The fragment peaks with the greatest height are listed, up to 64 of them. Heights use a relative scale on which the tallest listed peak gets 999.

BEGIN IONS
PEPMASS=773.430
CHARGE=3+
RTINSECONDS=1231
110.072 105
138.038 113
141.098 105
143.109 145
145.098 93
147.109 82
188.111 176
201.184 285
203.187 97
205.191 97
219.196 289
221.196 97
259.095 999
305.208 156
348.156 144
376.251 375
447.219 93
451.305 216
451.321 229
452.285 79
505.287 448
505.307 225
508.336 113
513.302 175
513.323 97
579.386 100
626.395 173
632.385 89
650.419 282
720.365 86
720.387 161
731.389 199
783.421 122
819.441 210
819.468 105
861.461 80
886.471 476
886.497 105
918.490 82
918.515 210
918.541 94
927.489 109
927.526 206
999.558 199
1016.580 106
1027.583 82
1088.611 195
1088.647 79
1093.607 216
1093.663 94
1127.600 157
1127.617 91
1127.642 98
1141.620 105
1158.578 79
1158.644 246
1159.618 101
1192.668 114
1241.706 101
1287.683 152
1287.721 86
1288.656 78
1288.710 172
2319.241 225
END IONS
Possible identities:
#1 [iTRAQ8plex]-AHIMEIQVNGGTIAQK[iTRAQ8plex], likely, 70%
#2 [iTRAQ8plex]-AHLMEIQVNGGTIAQK[iTRAQ8plex], unlikely, 30%
Measured neutral mass: 2317.268 Da
Fragment assignments (first sequence):
m/z 110.072: imm(H)
m/z 376.251: b1+
m/z 451.321: y1+
m/z 452.285: y6-H2O++
m/z 513.302: b2+
m/z 579.386: y2+
m/z 626.395: b3+
m/z 650.419: y3+
m/z 861.461: b14-H2O++
m/z 886.471: b5+
m/z 999.558: b6+
m/z 1127.617: b7+

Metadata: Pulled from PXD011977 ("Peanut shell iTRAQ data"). Species sampled: Arachis hypogaea. The sample: run type: fraction series; material: shell; extract: high-pH reversed-phase peptide fraction; itraq channels: mixed treatment conditions. Digestion enzyme: trypsin. Instrument = TripleTOF 5600.